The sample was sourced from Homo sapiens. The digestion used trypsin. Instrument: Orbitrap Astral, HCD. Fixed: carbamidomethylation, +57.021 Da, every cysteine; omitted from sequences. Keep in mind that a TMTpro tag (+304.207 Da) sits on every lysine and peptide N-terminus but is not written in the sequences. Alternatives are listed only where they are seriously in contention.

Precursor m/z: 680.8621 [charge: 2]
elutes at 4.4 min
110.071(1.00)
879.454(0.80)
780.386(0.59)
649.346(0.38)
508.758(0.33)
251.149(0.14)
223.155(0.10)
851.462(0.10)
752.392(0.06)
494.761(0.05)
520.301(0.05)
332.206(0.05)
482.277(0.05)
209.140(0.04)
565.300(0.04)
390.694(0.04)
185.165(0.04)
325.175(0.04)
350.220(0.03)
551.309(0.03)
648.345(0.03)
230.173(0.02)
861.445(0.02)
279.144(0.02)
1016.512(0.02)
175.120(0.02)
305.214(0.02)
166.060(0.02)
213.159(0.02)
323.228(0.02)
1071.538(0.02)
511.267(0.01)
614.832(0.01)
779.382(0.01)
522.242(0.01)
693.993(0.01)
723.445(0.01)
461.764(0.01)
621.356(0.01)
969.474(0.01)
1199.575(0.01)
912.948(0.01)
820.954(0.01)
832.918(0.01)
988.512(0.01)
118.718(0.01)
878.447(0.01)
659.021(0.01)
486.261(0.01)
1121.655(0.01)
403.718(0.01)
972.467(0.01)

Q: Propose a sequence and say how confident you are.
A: SQEMVHLVN, probability 99%

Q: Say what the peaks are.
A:
mz,ion
110.07,immonium H
185.17,int. LV-28
213.16,int. LV
223.16,int. HL-28
251.15,int. HL
305.21,intact tag
350.22,int. VHL
482.28,y4
508.76,b6(2+)
520.30,b2
565.30,b7(2+)
614.83,b8(2+)
621.36,a3
649.35,b3
752.39,a4
780.39,b4
851.46,a5
861.45,b5-18
879.45,b5
969.47,y8
988.51,a6
1016.51,b6

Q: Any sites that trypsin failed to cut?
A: None present.

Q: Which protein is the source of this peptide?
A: CD44 antigen (CD44, P16070), residues 706 to 714.